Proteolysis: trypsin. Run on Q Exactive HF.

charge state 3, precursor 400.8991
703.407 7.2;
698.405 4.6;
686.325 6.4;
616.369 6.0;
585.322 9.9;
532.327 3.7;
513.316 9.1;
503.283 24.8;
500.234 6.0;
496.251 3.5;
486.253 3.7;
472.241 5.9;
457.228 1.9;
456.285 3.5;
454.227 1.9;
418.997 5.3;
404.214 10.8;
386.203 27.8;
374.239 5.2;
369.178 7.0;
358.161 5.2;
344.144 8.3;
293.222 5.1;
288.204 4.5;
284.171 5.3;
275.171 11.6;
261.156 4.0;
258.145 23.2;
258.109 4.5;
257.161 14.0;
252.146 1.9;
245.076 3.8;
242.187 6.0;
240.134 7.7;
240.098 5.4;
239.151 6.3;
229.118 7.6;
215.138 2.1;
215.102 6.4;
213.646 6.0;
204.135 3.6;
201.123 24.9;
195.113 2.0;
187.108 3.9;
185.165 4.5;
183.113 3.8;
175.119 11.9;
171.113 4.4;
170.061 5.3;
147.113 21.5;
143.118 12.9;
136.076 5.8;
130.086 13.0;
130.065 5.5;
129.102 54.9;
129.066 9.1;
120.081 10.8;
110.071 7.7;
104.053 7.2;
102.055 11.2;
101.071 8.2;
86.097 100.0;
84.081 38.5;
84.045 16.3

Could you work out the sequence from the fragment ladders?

Precursor m/z 400.8991, charge 3+, neutral mass 1199.675 Da.

Starting from water plus a proton (19.018), the y series reads from the C-terminus:
y1 147.113: +128.095 = K
y2 275.171: +128.058 = Q
y3 404.214: +129.043 = E
y4 503.283: +99.069 = V
y5 616.369: +113.086 = L/I
MH+ minus the last y ion: 584.31 = a gap (residues unknown)

Starting from a proton (1.007), the b series reads from the N-terminus:
b2 242.187: +241.180 = a gap, perhaps K + L/I
b4 456.285: +214.098 = a gap, perhaps D + V
b5 585.322: +129.037 = E
b6 698.405: +113.083 = L/I

What the steps support is <241.180><214.098>ELVEQK; they leave the rest open. Any L could be I.

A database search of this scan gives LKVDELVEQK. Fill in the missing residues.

- LK: calculated 241.179, observed 241.180
- VD: calculated 214.095, observed 214.098
Calculated mass 1199.676 Da; observed 1199.675 Da.

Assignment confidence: 99%
Ion assignments:
mz,ion
84.045,imm(E-18)
84.081,imm(K-17)
86.097,imm(L/I)
101.071,imm(Q)
102.055,imm(E)
129.102,y1-18
130.086,y1-17
147.113,y1
242.187,b2
252.146,y4^2
257.161,y2-18
258.145,y2-17
275.171,y2
344.144,internal VDE
358.161,internal DEL
386.203,y3-18
404.214,y3
456.285,b4
457.228,internal VDEL
472.241,internal KVDE
486.253,y4-17
503.283,y4
585.322,b5
616.369,y5
698.405,b6